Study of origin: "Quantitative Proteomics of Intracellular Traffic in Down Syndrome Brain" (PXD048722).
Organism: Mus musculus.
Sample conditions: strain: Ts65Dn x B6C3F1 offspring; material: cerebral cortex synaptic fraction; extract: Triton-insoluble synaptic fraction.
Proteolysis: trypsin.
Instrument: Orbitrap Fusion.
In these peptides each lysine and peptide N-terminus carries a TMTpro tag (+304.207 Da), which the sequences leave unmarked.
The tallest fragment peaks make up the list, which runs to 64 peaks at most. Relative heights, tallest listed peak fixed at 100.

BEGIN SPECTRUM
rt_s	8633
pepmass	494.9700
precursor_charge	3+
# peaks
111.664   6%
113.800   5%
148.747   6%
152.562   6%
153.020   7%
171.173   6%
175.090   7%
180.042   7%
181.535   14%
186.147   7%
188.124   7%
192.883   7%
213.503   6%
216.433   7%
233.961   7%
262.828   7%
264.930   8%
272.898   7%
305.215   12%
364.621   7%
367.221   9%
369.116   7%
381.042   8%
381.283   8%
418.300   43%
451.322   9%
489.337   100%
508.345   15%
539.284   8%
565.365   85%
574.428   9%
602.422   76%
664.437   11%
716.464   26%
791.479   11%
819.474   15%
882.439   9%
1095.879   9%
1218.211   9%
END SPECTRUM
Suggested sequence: LALNCVGGK
Probability correct: 0.99
Modified residues: only the fixed ones
Elemental formula: C53[13C]14H117N13[15N]4O17S
Calculated monoisotopic mass: 1481.8885 Da
Explained intensity: 67%
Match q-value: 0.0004
Taxon: Mus musculus
Precursor neutral mass: 1481.888 Da
Stretches of unproven order: none
Peak identities: y1 +K 451.322, y2 +G 508.345, y3 +G 565.365, y4 +V 664.437, b1 +L 418.300, b2 +A 489.337, b3 +L 602.422, b4 +N 716.464, b5 +C 819.474, a3 574.428, a5 791.479, whole tag 305.215